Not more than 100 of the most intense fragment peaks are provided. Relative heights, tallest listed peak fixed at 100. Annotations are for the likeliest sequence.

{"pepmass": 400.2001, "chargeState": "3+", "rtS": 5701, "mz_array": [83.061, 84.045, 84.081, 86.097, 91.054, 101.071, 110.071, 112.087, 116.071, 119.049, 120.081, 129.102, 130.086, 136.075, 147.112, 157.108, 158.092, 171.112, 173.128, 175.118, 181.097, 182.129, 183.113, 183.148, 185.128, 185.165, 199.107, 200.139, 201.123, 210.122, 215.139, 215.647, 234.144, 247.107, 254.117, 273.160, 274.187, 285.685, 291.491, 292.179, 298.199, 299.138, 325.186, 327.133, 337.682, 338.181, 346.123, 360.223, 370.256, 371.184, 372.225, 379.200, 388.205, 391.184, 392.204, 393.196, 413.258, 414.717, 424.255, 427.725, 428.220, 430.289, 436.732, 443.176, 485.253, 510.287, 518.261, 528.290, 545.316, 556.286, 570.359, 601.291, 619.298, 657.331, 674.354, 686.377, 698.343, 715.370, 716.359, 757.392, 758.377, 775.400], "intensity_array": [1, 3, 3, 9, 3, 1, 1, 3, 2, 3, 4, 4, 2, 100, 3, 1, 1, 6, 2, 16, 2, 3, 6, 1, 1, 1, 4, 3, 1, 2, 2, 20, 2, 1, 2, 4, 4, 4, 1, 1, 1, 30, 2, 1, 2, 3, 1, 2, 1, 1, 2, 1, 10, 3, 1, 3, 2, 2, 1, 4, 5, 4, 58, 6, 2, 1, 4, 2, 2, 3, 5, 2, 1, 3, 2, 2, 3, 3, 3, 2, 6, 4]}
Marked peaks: 175.118 (y(1) +R); 430.289 (y(3) +VR); 215.647 (y(3)^2); 545.316 (y(4) +D); 273.160 (y(4)^2); 674.354 (y(5) +E); 337.682 (y(5)^2); 775.400 (y(6) +T); 388.205 (y(6)^2); 436.732 (y(7)^2 +P); 291.491 (y(7)^3); 518.261 (y(8)^2 +Y); 327.133 (b(2) +YY); 157.108 (y(1)-H2O); 158.092 (y(1)-NH3); 413.258 (y(3)-NH3); 528.290 (y(4)-NH3); 657.331 (y(5)-NH3); 757.392 (y(6)-H2O); 758.377 (y(6)-NH3); 379.200 (y(6)-H2O^2); 427.725 (y(7)-H2O^2); 428.220 (y(7)-NH3^2); 299.138 (a(2)); 171.112 (PT-CO internal); 181.097 (PT-H2O internal); 199.107 (PT internal); 346.123 (TED internal); 443.176 (PTED internal); 698.343 (PTEDVR internal); 84.045 (imm. E-H2O); 112.087 (imm. R-NH3); 136.075 (imm. Y)
Hits: {"YYPTEDVRR": "confident"}
Modified residues: none | Formula: C53H79N15O17 | Mass error: +0.5 ppm | Matched intensity: 73% | Bond coverage: 7 of 8 | From protein: Large ribosomal subunit protein eL6 (rpl6, Q567N5) | Measured neutral mass: 1197.578 Da

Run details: Source organism: Danio rerio. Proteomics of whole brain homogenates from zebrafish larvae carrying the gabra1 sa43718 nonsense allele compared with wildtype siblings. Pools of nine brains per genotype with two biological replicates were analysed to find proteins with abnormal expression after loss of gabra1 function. Sample details: material: whole brain homogenate. Digestion enzyme: trypsin. Analysis was carried out on Q Exactive.